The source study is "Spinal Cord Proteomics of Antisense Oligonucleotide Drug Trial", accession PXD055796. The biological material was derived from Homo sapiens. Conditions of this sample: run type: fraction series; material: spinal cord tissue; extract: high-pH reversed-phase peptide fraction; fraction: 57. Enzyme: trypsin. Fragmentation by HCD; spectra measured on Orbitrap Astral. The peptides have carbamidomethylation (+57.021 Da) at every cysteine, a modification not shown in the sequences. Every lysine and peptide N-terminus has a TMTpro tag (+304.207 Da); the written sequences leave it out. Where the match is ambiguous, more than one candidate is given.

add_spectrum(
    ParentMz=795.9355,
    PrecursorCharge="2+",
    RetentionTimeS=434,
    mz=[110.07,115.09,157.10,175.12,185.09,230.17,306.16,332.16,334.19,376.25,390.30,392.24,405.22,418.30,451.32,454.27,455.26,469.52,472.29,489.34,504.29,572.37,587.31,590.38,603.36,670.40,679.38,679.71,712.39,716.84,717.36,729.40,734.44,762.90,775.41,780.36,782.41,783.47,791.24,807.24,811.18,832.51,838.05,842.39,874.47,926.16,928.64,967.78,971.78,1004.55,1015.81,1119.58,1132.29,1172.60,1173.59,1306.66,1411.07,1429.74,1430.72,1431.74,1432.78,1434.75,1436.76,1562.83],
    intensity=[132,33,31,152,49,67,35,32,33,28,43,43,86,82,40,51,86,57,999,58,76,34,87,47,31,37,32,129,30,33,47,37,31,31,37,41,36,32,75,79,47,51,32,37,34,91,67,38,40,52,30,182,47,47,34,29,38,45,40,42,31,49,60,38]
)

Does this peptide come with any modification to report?
None.

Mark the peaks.
175.12 → y1
185.09 → internal PS
390.30 → a1
418.30 → b1
454.27 → y4-H2O
455.26 → y4-NH3
472.29 → y4
489.34 → b2
572.37 → b3-H2O
587.31 → y5
590.38 → b3
832.51 → b5
1004.55 → b7
1119.58 → b8
1173.59 → y11

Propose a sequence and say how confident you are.
- LATLEGDDPSLR (very strong)